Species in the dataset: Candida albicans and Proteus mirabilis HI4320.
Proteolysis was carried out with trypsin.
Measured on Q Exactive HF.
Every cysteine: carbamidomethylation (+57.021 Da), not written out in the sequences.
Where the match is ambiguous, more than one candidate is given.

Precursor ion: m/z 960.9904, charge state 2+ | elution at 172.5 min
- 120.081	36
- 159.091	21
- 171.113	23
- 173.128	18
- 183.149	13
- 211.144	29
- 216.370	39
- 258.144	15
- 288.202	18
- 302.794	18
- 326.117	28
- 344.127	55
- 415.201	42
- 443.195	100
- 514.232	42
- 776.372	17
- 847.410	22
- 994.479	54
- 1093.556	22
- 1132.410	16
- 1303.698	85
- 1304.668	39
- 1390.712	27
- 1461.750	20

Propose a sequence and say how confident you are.
CSIVASPLVFATEEEIR
Certainty: 0.99

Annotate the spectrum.
288.20: y2
776.37: y6
847.41: y7
994.48: y8
1093.56: y9
1390.71: y12
1461.75: y13
258.14: int. VAS
120.08: F immonium

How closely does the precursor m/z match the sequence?
m/z calculated: 960.9904. Resulting error: 0.0 ppm.